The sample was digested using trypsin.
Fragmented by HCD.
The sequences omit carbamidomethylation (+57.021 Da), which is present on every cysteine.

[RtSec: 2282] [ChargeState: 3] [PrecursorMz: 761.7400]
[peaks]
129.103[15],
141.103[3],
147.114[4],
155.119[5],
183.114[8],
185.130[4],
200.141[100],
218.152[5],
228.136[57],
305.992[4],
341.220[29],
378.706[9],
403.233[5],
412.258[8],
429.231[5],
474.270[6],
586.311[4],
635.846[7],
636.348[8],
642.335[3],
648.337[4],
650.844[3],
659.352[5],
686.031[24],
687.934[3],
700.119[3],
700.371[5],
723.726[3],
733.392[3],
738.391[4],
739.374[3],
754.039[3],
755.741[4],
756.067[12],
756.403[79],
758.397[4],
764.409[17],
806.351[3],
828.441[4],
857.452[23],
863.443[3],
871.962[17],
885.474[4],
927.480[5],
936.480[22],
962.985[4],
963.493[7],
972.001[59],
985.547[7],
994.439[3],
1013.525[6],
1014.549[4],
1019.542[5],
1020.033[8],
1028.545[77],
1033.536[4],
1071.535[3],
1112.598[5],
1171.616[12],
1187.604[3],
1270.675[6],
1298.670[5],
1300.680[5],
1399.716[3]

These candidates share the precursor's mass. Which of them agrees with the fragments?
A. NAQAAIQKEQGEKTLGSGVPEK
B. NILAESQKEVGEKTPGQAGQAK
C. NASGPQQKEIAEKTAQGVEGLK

B, namely NILAESQKEVGEKTPGQAGQAK.

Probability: 99%
Assignments:
- 147.114: y1
- 218.152: y2
- 403.233: y4
- 474.270: y5
- 659.352: y7
- 378.706: y8++
- 857.452: y9
- 429.231: y9++
- 985.547: y10
- 1171.616: y12
- 586.311: y12++
- 1270.675: y13
- 635.846: y13++
- 1399.716: y14
- 700.371: y14++
- 828.441: y16++
- 871.962: y17++
- 936.480: y18++
- 972.001: y19++
- 648.337: y19+++
- 1028.545: y20++
- 686.031: y20+++
- 723.726: y21+++
- 228.136: b2
- 341.220: b3
- 412.258: b4
- 1013.525: b9
- 1112.598: b10
- 1298.670: b12
- 764.409: b14++
- 1033.536: b20++
- 129.103: y1-H2O
- 863.443: y17-NH3++
- 927.480: y18-H2O++
- 963.493: y19-NH3++
- 1019.542: y20-H2O++
- 1020.033: y20-NH3++
- 200.141: a2
- 755.741: prec-H2O+++
- 756.067: prec-NH3+++
- 185.130: internal LA
- 636.348: y13++ isotope